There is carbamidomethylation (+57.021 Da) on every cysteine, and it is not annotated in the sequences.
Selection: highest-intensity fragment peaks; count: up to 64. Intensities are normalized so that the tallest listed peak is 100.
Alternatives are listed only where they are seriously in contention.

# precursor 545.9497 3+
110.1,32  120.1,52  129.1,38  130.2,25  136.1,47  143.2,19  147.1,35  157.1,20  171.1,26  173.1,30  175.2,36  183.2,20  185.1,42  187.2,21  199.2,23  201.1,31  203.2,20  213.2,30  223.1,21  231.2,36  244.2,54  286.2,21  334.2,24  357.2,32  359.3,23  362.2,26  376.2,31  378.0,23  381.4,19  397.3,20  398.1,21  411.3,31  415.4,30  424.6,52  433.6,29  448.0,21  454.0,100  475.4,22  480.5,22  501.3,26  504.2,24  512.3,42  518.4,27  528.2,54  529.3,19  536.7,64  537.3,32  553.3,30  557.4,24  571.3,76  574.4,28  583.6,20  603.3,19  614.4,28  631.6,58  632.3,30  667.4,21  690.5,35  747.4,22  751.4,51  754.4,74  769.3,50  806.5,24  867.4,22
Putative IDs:
1. [Delta:H(2)C(2)]-KGEETPTLSYM[Oxidation]LPK, probability 75%
Measured neutral mass: 1634.827 Da
Annotated peaks: y1 +K (147.1); y2 +P (244.2); y3 +L (357.2); y4 +M[Oxidation] (504.2); y5 +Y (667.4); y5^2+ (334.2); y6 +S (754.4); y7 +L (867.4); b3^2+ +[Delta:H(2)C(2)]-KGE (171.1); b5 +ET (571.3); b5^2+ (286.2); b7 +PT (769.3); y1-18 (129.1); b5-18 (553.3); Y immonium (136.1)

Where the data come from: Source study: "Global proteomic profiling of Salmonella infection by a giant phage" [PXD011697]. The biological material was derived from Salmonella phage SPN3US. Conditions of this sample: material: cells; medium: M9CA medium with glucose. The protein sample was treated with trypsin for digestion. Instrument | Orbitrap Fusion Lumos. The fragment scans are low resolution (about ±0.5 m/z).